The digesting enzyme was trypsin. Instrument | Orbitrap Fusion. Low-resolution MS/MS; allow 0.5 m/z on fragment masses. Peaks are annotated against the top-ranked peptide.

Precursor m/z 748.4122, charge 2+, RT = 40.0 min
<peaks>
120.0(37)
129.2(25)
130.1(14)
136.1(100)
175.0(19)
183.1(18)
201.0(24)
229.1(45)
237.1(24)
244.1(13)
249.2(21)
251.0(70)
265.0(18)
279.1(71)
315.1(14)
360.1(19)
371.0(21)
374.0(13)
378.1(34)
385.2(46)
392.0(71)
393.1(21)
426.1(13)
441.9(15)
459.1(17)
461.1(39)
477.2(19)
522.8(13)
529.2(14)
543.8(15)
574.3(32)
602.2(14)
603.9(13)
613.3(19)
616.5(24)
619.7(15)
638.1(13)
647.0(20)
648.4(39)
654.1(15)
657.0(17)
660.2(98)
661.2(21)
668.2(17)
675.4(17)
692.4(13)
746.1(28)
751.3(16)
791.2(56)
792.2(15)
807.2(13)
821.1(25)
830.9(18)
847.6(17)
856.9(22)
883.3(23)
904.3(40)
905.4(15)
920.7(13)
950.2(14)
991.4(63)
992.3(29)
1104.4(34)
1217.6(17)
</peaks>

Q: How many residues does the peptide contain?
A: Number of residues: 12.

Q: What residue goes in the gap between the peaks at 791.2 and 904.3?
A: Subtraction gives 113.1, which matches the residue mass of leucine or isoleucine (L/I) (113.1).

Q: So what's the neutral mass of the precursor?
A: That works out to 1494.810 Da: (m/z − 1.00728) × 2.

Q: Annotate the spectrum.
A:
y1: 175.0
y5: 660.2
y6: 791.2
y7: 904.3
y8: 991.4
y9: 1104.4
y10: 1217.6
b2: 279.1
b3: 392.0
b3-H2O: 374.0
a2: 251.0
a4: 477.2
immonium F: 120.0
b3 13C: 393.1
y5 13C: 661.2
y6 13C: 792.2
y7 13C: 905.4
y8 13C: 992.3

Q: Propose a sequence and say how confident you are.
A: MFLLSLMPFLQR (confidence 99%)

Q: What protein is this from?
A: Corepressor of pangolin, isoform A (Coop, Q7JUZ9, Drosophila melanogaster), residues 323 to 334 (not unique: other genes encoding it, 1).

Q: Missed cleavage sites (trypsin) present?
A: No, none.

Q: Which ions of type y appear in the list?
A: y1, y5, y6, y7, y8, y9 and y10.